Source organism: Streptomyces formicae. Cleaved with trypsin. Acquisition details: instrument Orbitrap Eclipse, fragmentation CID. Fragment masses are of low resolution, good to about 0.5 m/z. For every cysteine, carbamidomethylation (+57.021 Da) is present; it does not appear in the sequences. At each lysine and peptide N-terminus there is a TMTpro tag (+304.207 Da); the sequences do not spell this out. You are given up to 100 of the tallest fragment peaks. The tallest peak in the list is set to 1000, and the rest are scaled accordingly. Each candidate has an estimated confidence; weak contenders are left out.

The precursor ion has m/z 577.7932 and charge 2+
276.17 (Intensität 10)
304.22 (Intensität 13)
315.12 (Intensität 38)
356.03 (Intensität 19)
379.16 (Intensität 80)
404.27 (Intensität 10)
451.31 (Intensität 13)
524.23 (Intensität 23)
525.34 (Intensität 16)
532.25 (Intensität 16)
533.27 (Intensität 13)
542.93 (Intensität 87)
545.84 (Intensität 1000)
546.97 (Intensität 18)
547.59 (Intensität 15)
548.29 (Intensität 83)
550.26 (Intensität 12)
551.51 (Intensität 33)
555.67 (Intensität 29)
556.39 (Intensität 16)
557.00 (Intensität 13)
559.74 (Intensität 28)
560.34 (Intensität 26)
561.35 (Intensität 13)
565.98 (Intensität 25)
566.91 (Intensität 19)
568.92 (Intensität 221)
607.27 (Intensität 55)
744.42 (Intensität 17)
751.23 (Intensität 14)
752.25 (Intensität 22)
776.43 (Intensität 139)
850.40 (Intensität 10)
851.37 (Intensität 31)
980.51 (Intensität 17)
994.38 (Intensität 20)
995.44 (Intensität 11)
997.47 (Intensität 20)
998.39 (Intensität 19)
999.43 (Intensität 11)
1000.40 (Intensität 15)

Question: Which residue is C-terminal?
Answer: R = arginine.

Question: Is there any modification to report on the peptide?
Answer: Yes, the peptide carries oxidation on M6.

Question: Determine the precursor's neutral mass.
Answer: Neutral mass = 2 × (m/z − 1.00728) = 1153.572 Da.

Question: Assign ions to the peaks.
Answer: y3 379.16 | y5 607.27 | b2 548.29 | b4 776.43 | prec-H2O^2+ 568.92

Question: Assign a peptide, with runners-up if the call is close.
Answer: QDLDGM[Oxidation]R
P(correct): 0.90

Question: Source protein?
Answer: Leucine--tRNA ligase (leuS, A0A291Q861), residues 827 to 833.

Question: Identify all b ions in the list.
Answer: b2 and b4.

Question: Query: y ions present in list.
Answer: y3 and y5.